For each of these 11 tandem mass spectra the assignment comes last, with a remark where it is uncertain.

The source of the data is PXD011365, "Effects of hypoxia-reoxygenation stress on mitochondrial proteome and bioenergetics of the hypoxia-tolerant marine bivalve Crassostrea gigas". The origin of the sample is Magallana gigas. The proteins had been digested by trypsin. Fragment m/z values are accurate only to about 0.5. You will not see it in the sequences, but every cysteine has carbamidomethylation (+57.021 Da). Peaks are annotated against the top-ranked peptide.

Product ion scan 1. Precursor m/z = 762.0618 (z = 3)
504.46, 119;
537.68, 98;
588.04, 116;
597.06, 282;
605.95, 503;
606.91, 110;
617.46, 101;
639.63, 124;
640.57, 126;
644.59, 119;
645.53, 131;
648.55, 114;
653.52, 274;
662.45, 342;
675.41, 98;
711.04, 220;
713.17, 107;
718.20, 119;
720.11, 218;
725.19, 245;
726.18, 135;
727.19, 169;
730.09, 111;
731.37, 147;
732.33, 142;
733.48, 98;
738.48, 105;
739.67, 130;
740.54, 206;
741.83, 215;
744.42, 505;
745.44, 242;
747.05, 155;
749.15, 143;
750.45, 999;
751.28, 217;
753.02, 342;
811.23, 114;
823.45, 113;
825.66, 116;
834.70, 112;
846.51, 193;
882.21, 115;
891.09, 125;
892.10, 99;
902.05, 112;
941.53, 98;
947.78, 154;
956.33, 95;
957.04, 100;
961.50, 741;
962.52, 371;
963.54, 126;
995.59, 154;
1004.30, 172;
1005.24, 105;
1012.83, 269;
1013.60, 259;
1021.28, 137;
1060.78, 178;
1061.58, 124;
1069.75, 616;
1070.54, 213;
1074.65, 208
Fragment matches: -
Hits: unassigned

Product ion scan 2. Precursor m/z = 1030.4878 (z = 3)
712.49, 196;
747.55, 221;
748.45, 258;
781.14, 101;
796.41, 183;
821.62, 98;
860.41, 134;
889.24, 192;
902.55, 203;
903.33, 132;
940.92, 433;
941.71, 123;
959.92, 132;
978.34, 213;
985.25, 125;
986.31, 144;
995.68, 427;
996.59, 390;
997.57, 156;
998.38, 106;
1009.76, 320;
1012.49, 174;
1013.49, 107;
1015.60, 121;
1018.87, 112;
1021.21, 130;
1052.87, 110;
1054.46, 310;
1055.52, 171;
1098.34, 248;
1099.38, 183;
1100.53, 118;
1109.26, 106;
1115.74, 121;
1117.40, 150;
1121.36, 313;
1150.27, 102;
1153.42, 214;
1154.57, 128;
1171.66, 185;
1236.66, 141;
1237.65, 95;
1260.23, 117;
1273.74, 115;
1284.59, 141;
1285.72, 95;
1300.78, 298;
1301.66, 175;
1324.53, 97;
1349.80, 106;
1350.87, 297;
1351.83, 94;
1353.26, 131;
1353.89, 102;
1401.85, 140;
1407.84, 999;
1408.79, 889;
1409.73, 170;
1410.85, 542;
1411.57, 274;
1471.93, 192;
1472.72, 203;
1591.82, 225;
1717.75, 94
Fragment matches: -
Hits: no reliable match

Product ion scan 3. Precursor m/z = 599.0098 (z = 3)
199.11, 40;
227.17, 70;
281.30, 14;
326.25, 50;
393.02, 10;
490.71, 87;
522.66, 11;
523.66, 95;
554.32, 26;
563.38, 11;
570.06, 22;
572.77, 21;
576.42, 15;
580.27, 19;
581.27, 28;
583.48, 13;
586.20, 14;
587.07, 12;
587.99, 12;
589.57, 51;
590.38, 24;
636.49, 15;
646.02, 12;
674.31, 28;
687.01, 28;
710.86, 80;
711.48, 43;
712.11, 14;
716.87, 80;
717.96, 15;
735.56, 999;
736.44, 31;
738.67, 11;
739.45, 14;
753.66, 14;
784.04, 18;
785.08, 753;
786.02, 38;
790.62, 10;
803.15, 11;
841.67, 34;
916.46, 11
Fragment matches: -
Hits: no confident match

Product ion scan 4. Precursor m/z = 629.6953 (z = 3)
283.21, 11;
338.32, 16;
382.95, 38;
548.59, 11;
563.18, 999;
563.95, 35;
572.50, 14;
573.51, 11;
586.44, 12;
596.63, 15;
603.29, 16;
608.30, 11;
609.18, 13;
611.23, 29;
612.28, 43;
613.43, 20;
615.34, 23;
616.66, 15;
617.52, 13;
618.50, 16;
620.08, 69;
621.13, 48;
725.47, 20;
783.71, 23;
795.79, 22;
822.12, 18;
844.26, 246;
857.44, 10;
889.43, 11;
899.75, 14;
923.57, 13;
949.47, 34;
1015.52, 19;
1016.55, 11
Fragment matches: 563.18 y16³⁺, 844.26 y16²⁺, 382.95 y7²⁺, 949.47 y9-NH3, 795.79 y15²⁺
Hits: {"VTPPSVLNISDPAPVKPR": "45%"}

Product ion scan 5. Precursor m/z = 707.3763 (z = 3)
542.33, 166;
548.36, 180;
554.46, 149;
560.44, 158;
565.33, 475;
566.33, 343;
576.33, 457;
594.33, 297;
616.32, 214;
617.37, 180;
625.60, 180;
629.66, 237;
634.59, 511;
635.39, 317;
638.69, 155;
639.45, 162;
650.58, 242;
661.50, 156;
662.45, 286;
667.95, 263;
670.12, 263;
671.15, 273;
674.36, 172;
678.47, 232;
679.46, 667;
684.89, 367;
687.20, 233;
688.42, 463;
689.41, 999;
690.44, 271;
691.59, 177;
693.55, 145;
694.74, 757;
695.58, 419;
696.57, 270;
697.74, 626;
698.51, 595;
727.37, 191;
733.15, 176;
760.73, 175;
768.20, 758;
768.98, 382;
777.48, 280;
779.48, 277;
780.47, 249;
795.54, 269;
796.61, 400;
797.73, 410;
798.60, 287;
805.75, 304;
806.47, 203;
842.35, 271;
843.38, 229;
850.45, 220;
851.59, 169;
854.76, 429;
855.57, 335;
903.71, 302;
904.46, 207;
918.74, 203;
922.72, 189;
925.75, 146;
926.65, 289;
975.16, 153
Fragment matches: -
Hits: no reliable match

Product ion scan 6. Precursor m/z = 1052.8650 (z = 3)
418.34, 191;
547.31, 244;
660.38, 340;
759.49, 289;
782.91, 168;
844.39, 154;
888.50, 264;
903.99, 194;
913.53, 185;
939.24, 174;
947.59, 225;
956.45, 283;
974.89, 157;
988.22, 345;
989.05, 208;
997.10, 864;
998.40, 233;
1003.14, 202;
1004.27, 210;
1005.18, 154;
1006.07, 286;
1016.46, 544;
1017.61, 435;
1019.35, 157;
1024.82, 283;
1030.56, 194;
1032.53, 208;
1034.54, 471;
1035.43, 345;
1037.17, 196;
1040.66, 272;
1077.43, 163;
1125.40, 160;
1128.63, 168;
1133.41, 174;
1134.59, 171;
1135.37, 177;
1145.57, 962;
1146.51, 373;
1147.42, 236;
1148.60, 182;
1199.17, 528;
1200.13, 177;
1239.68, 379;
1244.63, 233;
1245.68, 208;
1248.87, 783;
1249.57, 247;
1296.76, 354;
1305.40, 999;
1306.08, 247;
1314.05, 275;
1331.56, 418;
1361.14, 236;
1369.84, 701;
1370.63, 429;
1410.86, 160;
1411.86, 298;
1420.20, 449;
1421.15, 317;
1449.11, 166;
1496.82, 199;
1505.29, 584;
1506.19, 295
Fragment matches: -
Hits: unidentified

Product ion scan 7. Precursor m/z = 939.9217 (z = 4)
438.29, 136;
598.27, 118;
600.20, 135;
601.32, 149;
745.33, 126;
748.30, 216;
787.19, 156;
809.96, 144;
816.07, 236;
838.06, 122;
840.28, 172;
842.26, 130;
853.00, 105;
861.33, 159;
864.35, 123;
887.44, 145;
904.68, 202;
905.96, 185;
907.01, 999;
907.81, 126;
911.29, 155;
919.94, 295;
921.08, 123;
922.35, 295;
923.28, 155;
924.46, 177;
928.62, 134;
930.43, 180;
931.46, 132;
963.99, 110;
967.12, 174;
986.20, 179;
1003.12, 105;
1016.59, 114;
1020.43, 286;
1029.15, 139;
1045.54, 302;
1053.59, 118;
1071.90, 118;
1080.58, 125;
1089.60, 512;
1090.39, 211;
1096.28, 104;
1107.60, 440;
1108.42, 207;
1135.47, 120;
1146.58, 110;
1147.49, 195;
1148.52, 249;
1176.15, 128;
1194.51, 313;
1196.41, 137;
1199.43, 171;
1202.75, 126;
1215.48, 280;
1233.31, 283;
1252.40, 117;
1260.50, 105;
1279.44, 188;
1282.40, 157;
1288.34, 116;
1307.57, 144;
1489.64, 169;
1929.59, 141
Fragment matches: -
Hits: not identified

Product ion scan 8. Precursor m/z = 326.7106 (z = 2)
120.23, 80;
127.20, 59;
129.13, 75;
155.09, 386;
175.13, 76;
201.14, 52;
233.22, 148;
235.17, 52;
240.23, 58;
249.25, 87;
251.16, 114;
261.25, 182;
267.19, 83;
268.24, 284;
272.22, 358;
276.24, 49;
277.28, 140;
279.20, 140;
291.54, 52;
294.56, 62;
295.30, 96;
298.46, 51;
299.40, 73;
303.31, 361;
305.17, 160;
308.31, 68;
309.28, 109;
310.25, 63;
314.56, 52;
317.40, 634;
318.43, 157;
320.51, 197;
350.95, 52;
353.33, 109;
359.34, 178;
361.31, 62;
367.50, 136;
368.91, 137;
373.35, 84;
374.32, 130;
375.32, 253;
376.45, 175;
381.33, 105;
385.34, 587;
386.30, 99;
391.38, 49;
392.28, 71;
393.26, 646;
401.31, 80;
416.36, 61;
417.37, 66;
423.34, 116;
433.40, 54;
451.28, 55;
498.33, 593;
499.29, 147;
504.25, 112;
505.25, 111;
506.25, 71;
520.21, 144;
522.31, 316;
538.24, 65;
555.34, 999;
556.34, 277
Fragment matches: -
Hits: no reliable match

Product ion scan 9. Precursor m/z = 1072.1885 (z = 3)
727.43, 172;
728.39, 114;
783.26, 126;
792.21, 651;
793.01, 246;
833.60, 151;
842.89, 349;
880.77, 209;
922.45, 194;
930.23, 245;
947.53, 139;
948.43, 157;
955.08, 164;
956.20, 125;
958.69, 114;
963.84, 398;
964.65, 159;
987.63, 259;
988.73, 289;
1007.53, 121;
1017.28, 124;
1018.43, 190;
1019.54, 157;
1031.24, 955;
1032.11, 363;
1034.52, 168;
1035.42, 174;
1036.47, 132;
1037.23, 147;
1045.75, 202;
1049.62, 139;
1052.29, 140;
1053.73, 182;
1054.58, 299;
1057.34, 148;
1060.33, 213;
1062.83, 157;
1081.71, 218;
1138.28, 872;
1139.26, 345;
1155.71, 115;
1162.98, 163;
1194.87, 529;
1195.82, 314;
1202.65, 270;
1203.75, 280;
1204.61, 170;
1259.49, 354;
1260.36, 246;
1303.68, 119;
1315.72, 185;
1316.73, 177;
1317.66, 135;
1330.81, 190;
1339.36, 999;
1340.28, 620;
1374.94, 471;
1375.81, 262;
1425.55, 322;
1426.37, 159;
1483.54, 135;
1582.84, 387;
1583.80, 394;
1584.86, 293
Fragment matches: -
Hits: not identified

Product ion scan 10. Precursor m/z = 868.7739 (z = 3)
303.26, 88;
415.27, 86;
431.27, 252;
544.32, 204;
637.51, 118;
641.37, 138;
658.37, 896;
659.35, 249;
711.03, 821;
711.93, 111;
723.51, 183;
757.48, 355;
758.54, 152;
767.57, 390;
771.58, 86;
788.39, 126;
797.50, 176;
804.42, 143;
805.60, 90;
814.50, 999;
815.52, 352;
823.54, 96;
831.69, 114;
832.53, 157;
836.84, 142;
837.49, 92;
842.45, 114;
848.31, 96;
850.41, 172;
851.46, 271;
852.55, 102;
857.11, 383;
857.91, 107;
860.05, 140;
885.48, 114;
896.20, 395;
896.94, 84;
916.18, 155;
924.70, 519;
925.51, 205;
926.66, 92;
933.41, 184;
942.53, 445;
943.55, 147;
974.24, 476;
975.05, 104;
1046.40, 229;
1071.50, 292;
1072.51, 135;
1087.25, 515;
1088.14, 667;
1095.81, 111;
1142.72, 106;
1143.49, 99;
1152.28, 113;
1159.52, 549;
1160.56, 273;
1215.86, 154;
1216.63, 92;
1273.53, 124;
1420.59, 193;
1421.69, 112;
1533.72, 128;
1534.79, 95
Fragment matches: -
Hits: not identified

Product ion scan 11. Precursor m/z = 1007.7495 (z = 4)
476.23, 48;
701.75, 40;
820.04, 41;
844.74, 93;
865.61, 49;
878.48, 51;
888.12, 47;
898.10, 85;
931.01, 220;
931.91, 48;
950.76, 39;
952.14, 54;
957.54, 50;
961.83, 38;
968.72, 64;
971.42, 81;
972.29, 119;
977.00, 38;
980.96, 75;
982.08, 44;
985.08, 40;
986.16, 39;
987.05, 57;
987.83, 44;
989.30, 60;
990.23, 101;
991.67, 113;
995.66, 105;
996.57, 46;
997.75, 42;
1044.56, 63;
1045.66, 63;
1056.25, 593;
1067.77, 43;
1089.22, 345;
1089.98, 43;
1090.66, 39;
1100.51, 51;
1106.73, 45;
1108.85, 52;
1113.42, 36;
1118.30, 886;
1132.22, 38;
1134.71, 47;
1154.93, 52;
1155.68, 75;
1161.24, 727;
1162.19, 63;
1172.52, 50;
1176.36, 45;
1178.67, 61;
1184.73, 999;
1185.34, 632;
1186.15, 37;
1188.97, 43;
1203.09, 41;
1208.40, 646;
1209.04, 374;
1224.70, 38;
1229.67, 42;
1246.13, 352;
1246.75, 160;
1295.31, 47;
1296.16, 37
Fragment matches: -
Hits: unidentified